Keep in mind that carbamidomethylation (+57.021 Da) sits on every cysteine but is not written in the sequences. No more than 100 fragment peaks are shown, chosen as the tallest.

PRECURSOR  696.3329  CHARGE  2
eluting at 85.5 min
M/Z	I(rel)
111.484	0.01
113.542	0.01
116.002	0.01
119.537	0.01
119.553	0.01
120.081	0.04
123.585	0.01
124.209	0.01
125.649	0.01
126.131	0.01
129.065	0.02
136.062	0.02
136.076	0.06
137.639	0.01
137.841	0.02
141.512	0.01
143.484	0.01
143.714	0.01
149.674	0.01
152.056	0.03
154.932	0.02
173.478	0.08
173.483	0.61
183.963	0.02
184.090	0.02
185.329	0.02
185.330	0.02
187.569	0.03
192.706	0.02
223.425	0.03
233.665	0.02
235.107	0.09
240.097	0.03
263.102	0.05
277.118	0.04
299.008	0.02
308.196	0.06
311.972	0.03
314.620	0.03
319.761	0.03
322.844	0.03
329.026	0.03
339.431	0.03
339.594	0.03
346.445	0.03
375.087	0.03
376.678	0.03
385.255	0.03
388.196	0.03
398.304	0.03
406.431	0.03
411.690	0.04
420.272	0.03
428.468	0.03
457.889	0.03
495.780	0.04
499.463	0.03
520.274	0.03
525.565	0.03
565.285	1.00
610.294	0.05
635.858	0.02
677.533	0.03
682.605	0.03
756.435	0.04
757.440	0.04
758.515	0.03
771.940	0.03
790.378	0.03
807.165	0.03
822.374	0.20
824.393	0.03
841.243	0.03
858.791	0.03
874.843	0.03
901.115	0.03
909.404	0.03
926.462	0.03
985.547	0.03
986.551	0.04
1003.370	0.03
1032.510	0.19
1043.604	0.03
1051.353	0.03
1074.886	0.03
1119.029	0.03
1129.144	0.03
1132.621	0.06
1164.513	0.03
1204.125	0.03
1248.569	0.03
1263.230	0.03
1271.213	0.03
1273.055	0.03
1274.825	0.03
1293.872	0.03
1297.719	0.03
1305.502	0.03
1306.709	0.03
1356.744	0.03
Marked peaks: 120.081 immonium F | 136.076 immonium Y | 235.107 a2+ | 263.102 b2+ | 308.196 int PPL | 411.690 y8++ | 520.274 int PPLPD | 565.285 y11++ | 610.294 y6+ | 822.374 y8+ | 1032.510 y10+
First choice: DFPPLPDGYGASR 90%
Monoisotopic mass: 1390.6517 Da | Precursor mass error: -0.3 ppm | Protein match: Uncharacterized protein (CHLRE_09g406600v5, A8J7S1) | Residues: 59-71 | Species: Chlamydomonas reinhardtii

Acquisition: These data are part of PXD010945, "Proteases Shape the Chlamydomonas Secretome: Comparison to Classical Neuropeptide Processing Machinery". This one is from Chlamydomonas reinhardtii. Proteins were subjected to digestion with trypsin. Spectra were recorded on Orbitrap Fusion using HCD fragmentation.